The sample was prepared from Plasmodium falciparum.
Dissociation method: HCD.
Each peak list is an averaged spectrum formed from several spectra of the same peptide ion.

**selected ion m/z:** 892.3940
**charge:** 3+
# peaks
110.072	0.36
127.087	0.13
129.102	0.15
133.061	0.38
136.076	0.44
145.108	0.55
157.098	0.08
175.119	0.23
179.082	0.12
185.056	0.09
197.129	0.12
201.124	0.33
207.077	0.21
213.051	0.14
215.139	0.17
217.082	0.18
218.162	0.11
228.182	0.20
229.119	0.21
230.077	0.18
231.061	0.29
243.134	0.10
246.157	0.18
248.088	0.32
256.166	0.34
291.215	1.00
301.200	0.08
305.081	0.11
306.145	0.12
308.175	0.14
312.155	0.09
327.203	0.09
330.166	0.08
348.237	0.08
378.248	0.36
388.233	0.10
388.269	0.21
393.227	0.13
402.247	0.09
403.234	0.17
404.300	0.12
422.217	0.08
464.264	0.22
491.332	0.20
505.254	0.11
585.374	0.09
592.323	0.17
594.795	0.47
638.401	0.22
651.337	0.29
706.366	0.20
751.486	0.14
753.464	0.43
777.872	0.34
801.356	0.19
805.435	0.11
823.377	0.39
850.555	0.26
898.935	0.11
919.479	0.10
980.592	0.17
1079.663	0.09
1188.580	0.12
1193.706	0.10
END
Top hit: [iTRAQ4plex]-YNTYDK[iTRAQ4plex]DIC[Carbamidomethyl]S[Phospho]DIELTDIDN, 85%
Modified residues: an iTRAQ 4-plex tag on the N-terminus, an iTRAQ 4-plex tag on K6, carbamidomethylation on C9 and phosphorylation on S10 | Theoretical neutral mass: 2674.1601 Da | Bonds covered: 7 of 18
Matched peaks:
145.108 → tag ion
594.795 → b7(2+)
136.076 → immonium Y
823.377 → b11-H3PO4(2+)
133.061 → y1
248.088 → y2
651.337 → b8(2+)
231.061 → y2-NH3
801.356 → b5
230.077 → y2-H2O
308.175 → b1
1188.580 → b7
505.254 → b3-H2O
312.155 → int(LTD-H2O)
422.217 → b2
330.166 → int(LTD)